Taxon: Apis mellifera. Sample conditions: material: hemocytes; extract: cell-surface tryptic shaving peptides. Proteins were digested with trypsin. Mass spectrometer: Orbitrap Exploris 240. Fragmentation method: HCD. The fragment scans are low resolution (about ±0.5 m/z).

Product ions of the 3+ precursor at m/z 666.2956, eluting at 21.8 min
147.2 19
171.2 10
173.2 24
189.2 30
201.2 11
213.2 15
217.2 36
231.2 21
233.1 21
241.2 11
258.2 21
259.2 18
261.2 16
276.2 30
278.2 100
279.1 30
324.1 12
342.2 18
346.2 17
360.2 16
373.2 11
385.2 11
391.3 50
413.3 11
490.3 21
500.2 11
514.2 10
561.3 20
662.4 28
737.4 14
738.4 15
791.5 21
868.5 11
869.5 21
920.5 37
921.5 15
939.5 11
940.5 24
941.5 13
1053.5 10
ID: SEETATEETVEETAVDEK
Estimated probability: 99%
Precursor mass error: +0.3 ppm
Explained intensity: 44%
Protein: Zinc finger RNA-binding protein isoform X1 (552046, A0A7M7GMW9)
Taxon: Apis mellifera
Observed mass: 1995.865 Da
Peak annotations: 147.2 y1; 276.2 y2; 391.3 y3; 490.3 y4; 561.3 y5; 662.4 y6; 791.5 y7; 920.5 y8; 217.2 b2; 346.2 b3; 258.2 y2-H2O; 373.2 y3-H2O; 500.2 b5-H2O; 189.2 a2; 921.5 y8 isotope